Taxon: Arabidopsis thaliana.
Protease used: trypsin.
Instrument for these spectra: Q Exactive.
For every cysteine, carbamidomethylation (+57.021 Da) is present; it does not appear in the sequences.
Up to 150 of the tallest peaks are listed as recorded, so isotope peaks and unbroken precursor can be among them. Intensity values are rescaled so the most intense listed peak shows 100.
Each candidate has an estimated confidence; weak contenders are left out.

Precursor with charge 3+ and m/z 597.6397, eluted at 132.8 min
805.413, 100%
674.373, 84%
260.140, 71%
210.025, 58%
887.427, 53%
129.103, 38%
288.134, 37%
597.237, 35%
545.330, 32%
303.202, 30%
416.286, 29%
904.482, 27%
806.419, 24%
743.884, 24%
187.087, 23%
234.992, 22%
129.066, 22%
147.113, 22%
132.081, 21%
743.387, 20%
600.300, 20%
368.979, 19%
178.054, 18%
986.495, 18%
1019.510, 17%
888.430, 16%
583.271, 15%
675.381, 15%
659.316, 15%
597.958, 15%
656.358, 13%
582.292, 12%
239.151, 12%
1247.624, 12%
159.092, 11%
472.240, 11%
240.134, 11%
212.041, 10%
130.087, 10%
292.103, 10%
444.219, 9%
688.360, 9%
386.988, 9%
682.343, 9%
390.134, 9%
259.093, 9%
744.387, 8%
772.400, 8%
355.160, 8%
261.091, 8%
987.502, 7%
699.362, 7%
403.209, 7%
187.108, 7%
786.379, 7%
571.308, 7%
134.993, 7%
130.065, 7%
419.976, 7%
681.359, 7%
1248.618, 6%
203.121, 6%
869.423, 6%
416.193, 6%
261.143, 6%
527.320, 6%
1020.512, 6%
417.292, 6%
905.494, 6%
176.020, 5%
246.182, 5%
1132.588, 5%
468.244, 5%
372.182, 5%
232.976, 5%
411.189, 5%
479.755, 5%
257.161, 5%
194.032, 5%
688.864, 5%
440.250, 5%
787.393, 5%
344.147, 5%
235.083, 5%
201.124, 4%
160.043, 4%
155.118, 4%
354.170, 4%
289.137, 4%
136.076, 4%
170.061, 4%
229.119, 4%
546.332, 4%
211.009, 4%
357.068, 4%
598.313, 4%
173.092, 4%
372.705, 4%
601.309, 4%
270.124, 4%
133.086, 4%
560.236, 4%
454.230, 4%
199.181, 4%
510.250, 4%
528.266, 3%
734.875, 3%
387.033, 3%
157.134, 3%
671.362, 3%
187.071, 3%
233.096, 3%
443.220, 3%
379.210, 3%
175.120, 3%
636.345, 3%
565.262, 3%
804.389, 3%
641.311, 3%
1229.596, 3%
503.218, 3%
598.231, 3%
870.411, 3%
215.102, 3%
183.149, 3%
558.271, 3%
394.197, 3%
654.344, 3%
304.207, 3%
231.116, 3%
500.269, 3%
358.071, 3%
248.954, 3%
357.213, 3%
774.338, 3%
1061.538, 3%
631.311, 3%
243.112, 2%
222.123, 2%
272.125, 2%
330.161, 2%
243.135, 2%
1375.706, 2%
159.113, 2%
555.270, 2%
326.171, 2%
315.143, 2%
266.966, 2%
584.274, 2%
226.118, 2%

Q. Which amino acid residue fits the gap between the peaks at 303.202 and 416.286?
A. The two peaks differ by 113.084; this matches leucine or isoleucine (L/I), residue mass 113.084.

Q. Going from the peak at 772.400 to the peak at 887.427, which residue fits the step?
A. That is a gap of 115.027, so it matches aspartate (D) (residue mass 115.027).

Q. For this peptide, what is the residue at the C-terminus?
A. Lysine (K)

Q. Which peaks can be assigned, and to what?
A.
- y1-H2O, 129.10
- y1-NH3, 130.09
- y1, 147.11
- imm. W, 159.09
- internal DV-CO, 187.11
- internal DL-CO, 201.12
- internal VM-CO, 203.12
- internal DV, 215.10
- internal DL, 229.12
- internal VM, 231.12
- internal ME-CO, 233.10
- internal EL, 243.14
- y2, 246.18
- internal QK, 257.16
- internal EE, 259.09
- a2, 260.14
- internal ME, 261.09
- a2 13C, 261.14
- b2-H2O, 270.12
- b2, 288.13
- b2 13C, 289.14
- y3, 303.20
- y3 13C, 304.21
- internal WQ, 315.14
- b5²⁺, 330.16
- internal DLD, 344.15
- internal KDL, 357.21
- internal MEE, 390.13
- y7²⁺, 403.21
- b3, 416.19
- y4, 416.29
- y4 13C, 417.29
- b7²⁺, 444.22
- internal KDLD, 472.24
- internal MEEL, 503.22
- y5-H2O, 527.32
- y5, 545.33
- y5 13C, 546.33
- internal WQKD, 558.27
- b5-H2O, 641.31
- y6-H2O, 656.36
- b5, 659.32
- y6, 674.37
- y6 13C, 675.38
- y12²⁺, 688.36
- y12²⁺ 13C, 688.86
- y13-H2O²⁺, 743.39
- y13-NH3²⁺, 743.88
- y13-NH3²⁺ 13C, 744.39
- b6, 772.40
- y7, 805.41
- y7 13C, 806.42
- b7-H2O, 869.42
- b7, 887.43
- b7 13C, 888.43
- y8, 904.48
- y8 13C, 905.49
- b8, 986.50
- b8 13C, 987.50
- y9, 1019.51
- y9 13C, 1020.51
- y10, 1132.59
- y11, 1247.62
- y11 13C, 1248.62
- y12, 1375.71

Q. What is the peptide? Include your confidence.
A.
1. TWQKDLDVMEELGVK 0.99

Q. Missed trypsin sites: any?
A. 1: after K4.

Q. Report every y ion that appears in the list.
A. y1, y2, y3, y4, y5, y6, y7, y8, y9, y10, y11 and y12.

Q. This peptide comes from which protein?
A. Myrosinase 2 (TGG2, Q9C5C2), residues 108 to 122; number of other genes with the same peptide: 4.